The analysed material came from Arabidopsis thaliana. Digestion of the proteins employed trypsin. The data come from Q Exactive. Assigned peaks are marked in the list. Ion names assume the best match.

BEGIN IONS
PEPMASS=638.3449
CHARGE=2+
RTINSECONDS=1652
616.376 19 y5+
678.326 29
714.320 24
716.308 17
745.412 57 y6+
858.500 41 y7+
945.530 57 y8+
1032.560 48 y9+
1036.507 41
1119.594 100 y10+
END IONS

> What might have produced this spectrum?
GVSSSLEEQLVK
Confidence in the match: high, 99%
Lower-ranked matches: none in contention

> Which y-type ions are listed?
y5, y6, y7, y8, y9 and y10.

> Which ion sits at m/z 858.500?
Ion y7+ is the peak at m/z 858.500: the last 7 residues (LEEQLVK), charge 1+.